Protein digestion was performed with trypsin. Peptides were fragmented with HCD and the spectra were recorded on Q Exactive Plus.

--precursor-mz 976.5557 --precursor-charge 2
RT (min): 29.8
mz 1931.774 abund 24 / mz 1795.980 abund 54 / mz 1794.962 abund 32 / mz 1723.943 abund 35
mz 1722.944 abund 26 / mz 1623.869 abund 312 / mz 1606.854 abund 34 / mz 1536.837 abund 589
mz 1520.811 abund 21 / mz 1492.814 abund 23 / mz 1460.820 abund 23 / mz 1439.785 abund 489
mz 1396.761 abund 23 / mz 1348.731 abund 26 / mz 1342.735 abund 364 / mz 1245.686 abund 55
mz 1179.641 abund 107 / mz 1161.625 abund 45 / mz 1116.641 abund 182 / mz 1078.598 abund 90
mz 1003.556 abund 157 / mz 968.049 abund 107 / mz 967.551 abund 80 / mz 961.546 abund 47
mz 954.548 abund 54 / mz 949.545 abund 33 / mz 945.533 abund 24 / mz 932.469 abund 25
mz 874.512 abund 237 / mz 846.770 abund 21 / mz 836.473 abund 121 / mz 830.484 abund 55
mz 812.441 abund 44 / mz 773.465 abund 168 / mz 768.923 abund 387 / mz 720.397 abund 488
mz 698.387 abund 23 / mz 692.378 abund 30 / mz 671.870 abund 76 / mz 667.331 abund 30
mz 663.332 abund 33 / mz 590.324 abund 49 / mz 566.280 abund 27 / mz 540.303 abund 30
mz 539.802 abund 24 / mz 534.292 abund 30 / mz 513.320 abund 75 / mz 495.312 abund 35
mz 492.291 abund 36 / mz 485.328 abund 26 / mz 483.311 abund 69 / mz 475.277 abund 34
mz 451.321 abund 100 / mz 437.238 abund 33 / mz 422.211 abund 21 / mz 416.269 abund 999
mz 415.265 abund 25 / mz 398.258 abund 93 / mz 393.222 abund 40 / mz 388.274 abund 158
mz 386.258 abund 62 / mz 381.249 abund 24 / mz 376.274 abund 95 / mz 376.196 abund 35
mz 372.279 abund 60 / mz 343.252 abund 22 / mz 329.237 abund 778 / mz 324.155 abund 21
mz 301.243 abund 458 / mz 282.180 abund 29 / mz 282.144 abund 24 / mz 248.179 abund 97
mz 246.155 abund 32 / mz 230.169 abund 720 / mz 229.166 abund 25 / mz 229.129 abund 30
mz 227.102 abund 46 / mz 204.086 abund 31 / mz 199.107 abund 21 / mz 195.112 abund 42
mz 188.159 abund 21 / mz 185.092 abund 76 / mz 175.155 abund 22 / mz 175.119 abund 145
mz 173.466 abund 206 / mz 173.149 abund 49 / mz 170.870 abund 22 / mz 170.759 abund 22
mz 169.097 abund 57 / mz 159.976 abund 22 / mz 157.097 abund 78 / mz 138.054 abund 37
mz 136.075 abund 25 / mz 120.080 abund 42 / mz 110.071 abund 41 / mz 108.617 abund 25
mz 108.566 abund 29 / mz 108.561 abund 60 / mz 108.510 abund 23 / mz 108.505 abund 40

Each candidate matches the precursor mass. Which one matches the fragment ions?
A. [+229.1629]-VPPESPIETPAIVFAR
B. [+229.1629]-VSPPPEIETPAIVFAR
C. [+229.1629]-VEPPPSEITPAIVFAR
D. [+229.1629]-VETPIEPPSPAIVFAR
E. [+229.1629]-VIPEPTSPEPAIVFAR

Candidate B: [+229.1629]-VSPPPEIETPAIVFAR. Matched b and y ions by option: 16 for A, 25 for B, 14 for C, 10 for D and 10 for E.

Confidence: 99%
Annotation: 120.080: imm(F), 157.097: SP-CO internal, 169.097: PA internal, 175.119: y1, 185.092: SP internal, 195.112: PP internal, 199.107: TP internal, 227.102: PE internal, 229.129: y2-NH3, 230.169: intact tag, 246.155: y2, 282.144: SPP internal, 282.180: PAI internal, 301.243: a1, 324.155: PPE internal, 329.237: b1, 376.196: y3-NH3, 381.249: PAIV internal, 388.274: a2, 393.222: y3, 398.258: b2-H2O, 416.269: b2, 437.238: PPEI internal, 485.328: a3, 492.291: y4, 495.312: b3-H2O, 513.320: b3, 534.292: PPPEI internal, 566.280: PPEIE internal, 663.332: PPPEIE internal, 667.331: PPEIET internal, 671.870: y12²⁺, 720.397: y13²⁺, 768.923: y14²⁺, 773.465: y7, 812.441: y15²⁺, 836.473: b6, 874.512: y8, 949.545: b7, 967.551: prec-H2O²⁺, 968.049: prec-NH3²⁺, 1003.556: y9, 1078.598: b8, 1116.641: y10, 1161.625: b9-H2O, 1179.641: b9, 1245.686: y11, 1342.735: y12, 1439.785: y13, 1460.820: b12, 1536.837: y14, 1606.854: y15-NH3, 1623.869: y15